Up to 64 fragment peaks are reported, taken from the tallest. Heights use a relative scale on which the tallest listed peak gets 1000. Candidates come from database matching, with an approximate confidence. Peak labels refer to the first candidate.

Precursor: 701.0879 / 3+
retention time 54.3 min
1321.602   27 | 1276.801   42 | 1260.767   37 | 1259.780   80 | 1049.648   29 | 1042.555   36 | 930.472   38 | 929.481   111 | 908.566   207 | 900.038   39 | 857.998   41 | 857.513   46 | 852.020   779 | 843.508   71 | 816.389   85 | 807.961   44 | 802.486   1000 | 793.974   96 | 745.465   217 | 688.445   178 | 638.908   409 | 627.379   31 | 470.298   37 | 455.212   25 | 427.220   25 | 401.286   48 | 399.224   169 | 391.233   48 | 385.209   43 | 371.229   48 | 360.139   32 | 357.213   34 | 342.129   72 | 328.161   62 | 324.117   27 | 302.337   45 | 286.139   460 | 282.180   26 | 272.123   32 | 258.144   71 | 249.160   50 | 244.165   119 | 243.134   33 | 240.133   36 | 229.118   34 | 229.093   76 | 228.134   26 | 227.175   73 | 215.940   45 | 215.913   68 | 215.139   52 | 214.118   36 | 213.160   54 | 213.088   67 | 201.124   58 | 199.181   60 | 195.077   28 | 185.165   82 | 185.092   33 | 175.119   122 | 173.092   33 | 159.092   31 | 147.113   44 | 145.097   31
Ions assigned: 802.486 (y_14^2); 852.020 (y_15^2); 286.139 (b_3); 638.908 (y_11^2); 745.465 (y_13^2); 908.566 (y_16^2); 688.445 (y_12^2); 399.224 (b_4); 175.119 (y_1); 793.974 (y_14-17^2); 185.165 (internal LV-28); 1259.780 (y_11-17); 229.093 (internal NN); 227.175 (internal IL); 843.508 (y_15-17^2); 258.144 (a_3); 328.161 (internal VNN); 199.181 (internal IL-28); 201.124 (internal DI-28); 213.160 (internal LV); 215.139 (internal EI-28); 401.286 (y_3); 371.229 (a_4); 1276.801 (y_11); 214.118 (internal VN); 229.118 (internal DI); 243.134 (internal EI); 627.379 (y_5); 1049.648 (y_9-17); 282.180 (internal PLA)
Putative peptide: GDILVNNVPLALVRPEILR (99%)
Modified residues: none
Molecular formula: C95H165N27O26
Monoisotopic mass: 2100.2419 Da
Precursor mass error: -0.0 ppm
Share of listed intensity explained: 75%
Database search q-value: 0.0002
Species: Giardia duodenalis
Precursor neutral mass: 2100.242 Da
Order not shown by the fragments: G1-I3, P9-R14, P15-E16

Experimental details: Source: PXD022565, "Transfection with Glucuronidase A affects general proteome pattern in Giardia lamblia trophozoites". Organism(s): Giardia duodenalis assemblage B. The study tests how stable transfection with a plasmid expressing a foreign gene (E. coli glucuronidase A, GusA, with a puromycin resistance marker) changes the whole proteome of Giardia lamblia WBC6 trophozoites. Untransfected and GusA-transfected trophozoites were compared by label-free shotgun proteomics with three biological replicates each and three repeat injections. Experimental condition: strain: WBC6; material: trophozoites; genotype: wild type (untransfected); medium: modified TYI-S-33. The digestion used trypsin. Instrument: Q Exactive HF; fragmentation: HCD.